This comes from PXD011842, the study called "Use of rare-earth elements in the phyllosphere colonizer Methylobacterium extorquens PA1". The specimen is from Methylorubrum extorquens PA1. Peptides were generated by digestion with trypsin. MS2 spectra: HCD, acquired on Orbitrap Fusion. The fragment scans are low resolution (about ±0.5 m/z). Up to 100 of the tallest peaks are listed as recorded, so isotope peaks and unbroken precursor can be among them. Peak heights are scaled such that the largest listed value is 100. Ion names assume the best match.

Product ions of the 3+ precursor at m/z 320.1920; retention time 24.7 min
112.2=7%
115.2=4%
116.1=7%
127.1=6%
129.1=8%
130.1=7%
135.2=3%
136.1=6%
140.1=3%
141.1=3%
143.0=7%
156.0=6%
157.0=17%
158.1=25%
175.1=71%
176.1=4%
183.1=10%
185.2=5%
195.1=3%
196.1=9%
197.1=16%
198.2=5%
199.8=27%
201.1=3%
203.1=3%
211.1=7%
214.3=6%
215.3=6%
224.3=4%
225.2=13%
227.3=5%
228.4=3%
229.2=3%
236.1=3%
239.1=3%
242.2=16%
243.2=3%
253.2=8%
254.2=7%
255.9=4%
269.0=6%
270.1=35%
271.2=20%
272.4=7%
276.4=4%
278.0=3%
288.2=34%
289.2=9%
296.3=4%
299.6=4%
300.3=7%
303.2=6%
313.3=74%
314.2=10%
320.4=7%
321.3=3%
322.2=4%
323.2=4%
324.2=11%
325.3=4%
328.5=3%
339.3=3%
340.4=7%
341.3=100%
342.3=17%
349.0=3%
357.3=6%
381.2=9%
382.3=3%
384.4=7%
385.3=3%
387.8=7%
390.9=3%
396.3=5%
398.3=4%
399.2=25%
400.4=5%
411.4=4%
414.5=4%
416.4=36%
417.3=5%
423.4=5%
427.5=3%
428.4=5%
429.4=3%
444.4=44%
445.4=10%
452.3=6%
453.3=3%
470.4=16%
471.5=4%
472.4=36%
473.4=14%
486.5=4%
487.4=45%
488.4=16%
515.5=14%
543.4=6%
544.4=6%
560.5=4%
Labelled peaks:
y1: 175.1
y2: 288.2
y3: 416.4
y4: 487.4
b2: 270.1
b3: 341.3
b4: 472.4
b5: 543.4
y1-NH3: 158.1
y3-NH3: 399.2
b2-NH3: 253.2
b3-NH3: 324.2
a1: 129.1
a2: 242.2
a3: 313.3
y3-NH3 13C: 400.4
y3 13C: 417.3
b4 13C: 473.4
y4 13C: 488.4
Peptide candidates:
  RLAMAQIR: high, 99%
Modifications: none
Calculated monoisotopic mass: 957.5542 Da
Explained intensity: 51%
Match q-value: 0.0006
Protein: Large ribosomal subunit protein bL17 (rplQ, A9W4R4)
Protein positions: 64-71
Taxon: Methylorubrum extorquens
Measured neutral mass: 957.554 Da